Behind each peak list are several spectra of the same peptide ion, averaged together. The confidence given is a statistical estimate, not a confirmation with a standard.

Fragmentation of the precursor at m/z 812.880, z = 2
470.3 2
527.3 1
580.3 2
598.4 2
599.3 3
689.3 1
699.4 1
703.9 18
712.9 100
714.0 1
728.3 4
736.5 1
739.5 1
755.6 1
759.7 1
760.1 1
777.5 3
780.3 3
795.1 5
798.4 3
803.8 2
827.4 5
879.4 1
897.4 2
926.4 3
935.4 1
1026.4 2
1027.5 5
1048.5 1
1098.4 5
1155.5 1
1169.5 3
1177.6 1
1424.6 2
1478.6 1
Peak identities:
- y4, 599.3
- y5, 728.3
- y6, 827.4
- y7, 926.4
- y8, 1027.5
- y9, 1098.4
- y10, 1169.5
- y13, 1424.6
- y13^2, 712.9
- y14^2, 777.5
- b7, 598.4
- b9, 798.4
- b12, 1155.5
- b14, 1478.6
- y13-H2O^2, 703.9
- b9-H2O, 780.3
- p-H2O^2, 803.8
Proposed sequence: AEPGTAATVVEEYC(cam)K (0.99)
Modified residues: carbamidomethylation on C14
Elemental formula: C69H109N17O26S
Matched intensity: 86%
Backbone bonds with an ion: 11 of 14
From protein: Tryptophan synthase (trp2, O13831)
Protein positions: 247-261
Order not shown by the fragments: P3-T5, Y13-C14

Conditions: Organism(s): Schizosaccharomyces pombe. Fragmentation by CID. Fragment m/z values are accurate only to about 0.5.